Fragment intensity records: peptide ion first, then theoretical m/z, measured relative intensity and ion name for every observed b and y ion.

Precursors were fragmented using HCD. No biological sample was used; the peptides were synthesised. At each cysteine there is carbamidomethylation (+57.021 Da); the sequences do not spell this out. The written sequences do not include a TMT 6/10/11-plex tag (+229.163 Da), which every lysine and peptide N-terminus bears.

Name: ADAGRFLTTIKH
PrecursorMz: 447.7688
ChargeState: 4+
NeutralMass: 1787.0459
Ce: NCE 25
|| ProductMz || RelativeIntensity || annotation ||
|| 156.077 || 25 || y1+ ||
|| 257.171 || 7 || y2++ ||
|| 313.713 || 2 || y3++ ||
|| 350.701 || 2 || b5++ ||
|| 416.234 || 18 || b2+ ||
|| 458.280 || 37 || y10+++ ||
|| 480.777 || 1 || b7++ ||
|| 513.335 || 10 || y2+ ||
|| 531.301 || 3 || b8++ ||
|| 544.999 || 100 || b11+++ ||
|| 581.825 || 14 || b9++ ||
|| 638.367 || 5 || b10++ ||
$$$$

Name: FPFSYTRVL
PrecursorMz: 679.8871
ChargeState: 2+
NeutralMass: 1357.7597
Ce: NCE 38
|| ProductMz || RelativeIntensity || annotation ||
|| 132.102 || 3 || y1+ ||
|| 231.170 || 9 || y2+ ||
|| 377.239 || 85 || b1+ ||
|| 387.271 || 4 || y3+ ||
|| 474.291 || 3 || b2+ ||
|| 488.319 || 3 || y4+ ||
|| 491.771 || 3 || y8++ ||
|| 564.806 || 33 || b7++ ||
|| 614.340 || 5 || b8++ ||
|| 621.360 || 12 || b3+ ||
|| 708.392 || 24 || b4+ ||
|| 738.414 || 7 || y6+ ||
|| 871.455 || 14 || b5+ ||
|| 885.483 || 7 || y7+ ||
|| 972.503 || 6 || b6+ ||
|| 982.536 || 100 || y8+ ||
$$$$

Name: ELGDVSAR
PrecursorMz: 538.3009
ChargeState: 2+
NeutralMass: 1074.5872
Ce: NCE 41
|| ProductMz || RelativeIntensity || annotation ||
|| 175.119 || 58 || y1+ ||
|| 246.156 || 5 || y2+ ||
|| 333.188 || 6 || y3+ ||
|| 359.213 || 29 || b1+ ||
|| 432.257 || 68 || y4+ ||
|| 472.297 || 9 || b2+ ||
|| 529.318 || 11 || b3+ ||
|| 604.305 || 9 || y6+ ||
|| 644.345 || 100 || b4+ ||
|| 717.389 || 23 || y7+ ||
|| 743.414 || 20 || b5+ ||
|| 830.446 || 17 || b6+ ||
$$$$

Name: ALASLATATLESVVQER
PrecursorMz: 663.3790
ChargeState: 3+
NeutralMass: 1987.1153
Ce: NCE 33
|| ProductMz || RelativeIntensity || annotation ||
|| 175.119 || 10 || y1+ ||
|| 304.162 || 9 || y2+ ||
|| 414.291 || 2 || b2+ ||
|| 432.220 || 22 || y3+ ||
|| 485.328 || 7 || b3+ ||
|| 531.289 || 45 || y4+ ||
|| 572.361 || 29 || b4+ ||
|| 630.357 || 20 || y5+ ||
|| 685.445 || 39 || b5+ ||
|| 717.389 || 66 || y6+ ||
|| 756.482 || 53 || b6+ ||
|| 846.432 || 100 || y7+ ||
|| 857.529 || 17 || b7+ ||
|| 928.567 || 8 || b8+ ||
|| 959.516 || 39 || y8+ ||
|| 1029.614 || 9 || b9+ ||
|| 1060.563 || 37 || y9+ ||
|| 1131.600 || 9 || y10+ ||
|| 1232.648 || 5 || y11+ ||
$$$$

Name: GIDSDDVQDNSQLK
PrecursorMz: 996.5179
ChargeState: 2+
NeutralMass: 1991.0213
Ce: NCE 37
|| ProductMz || RelativeIntensity || annotation ||
|| 287.192 || 47 || b1+ ||
|| 376.276 || 89 || y1+ ||
|| 400.276 || 26 || b2+ ||
|| 489.360 || 41 || y2+ ||
|| 515.303 || 100 || b3+ ||
|| 602.335 || 8 || b4+ ||
|| 617.418 || 14 || y3+ ||
|| 704.450 || 16 || y4+ ||
|| 717.362 || 35 || b5+ ||
|| 818.493 || 29 || y5+ ||
|| 832.389 || 72 || b6+ ||
|| 931.457 || 16 || b7+ ||
|| 933.520 || 11 || y6+ ||
|| 1059.516 || 10 || b8+ ||
|| 1061.579 || 8 || y7+ ||
|| 1160.647 || 10 || y8+ ||
|| 1174.542 || 19 || b9+ ||
|| 1275.674 || 6 || y9+ ||
|| 1288.585 || 5 || b10+ ||
|| 1375.617 || 4 || b11+ ||
|| 1390.701 || 1 || y10+ ||
|| 1477.733 || 6 || y11+ ||
|| 1503.676 || 4 || b12+ ||
|| 1592.760 || 2 || y12+ ||
|| 1616.760 || 2 || b13+ ||
$$$$

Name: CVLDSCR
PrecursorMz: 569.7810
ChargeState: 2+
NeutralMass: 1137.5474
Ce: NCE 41
|| ProductMz || RelativeIntensity || annotation ||
|| 175.119 || 45 || y1+ ||
|| 335.150 || 7 || y2+ ||
|| 390.201 || 43 || b1+ ||
|| 422.182 || 100 || y3+ ||
|| 489.269 || 42 || b2+ ||
|| 537.209 || 7 || y4+ ||
|| 602.353 || 20 || b3+ ||
|| 650.293 || 9 || y5+ ||
|| 717.380 || 67 || b4+ ||
|| 749.361 || 12 || y6+ ||
|| 804.412 || 11 || b5+ ||
$$$$

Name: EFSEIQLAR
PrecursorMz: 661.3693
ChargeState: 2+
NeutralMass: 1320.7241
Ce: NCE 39
|| ProductMz || RelativeIntensity || annotation ||
|| 175.119 || 62 || y1+ ||
|| 246.156 || 9 || y2+ ||
|| 359.213 || 28 || b1+ ||
|| 487.299 || 6 || y4+ ||
|| 506.281 || 19 || b2+ ||
|| 593.313 || 24 || b3+ ||
|| 600.383 || 19 || y5+ ||
|| 722.356 || 100 || b4+ ||
|| 729.425 || 4 || y6+ ||
|| 816.457 || 9 || y7+ ||
|| 835.440 || 30 || b5+ ||
|| 963.526 || 34 || y8+ ||
|| 1076.583 || 2 || b7+ ||
$$$$

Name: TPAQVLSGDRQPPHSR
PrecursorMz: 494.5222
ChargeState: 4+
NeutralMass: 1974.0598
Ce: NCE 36
|| ProductMz || RelativeIntensity || annotation ||
|| 175.119 || 25 || y1+ ||
|| 262.151 || 5 || y2+ ||
|| 297.161 || 6 || y5++ ||
|| 331.218 || 49 || b1+ ||
|| 350.513 || 1 || y9+++ ||
|| 399.210 || 3 || y3+ ||
|| 417.218 || 4 || y11+++ ||
|| 439.241 || 29 || y7++ ||
|| 496.263 || 8 || y4+ ||
|| 496.755 || 3 || y8++ ||
|| 499.308 || 74 || b3+ ||
|| 525.265 || 16 || y9++ ||
|| 568.781 || 100 || y10++ ||
|| 593.315 || 27 || y5+ ||
|| 625.323 || 97 || y11++ ||
|| 627.366 || 72 || b4+ ||
|| 674.858 || 48 || y12++ ||
|| 691.883 || 2 || b11++ ||
|| 721.374 || 9 || y6+ ||
|| 726.435 || 19 || b5+ ||
|| 738.887 || 9 || y13++ ||
|| 774.406 || 3 || y14++ ||
$$$$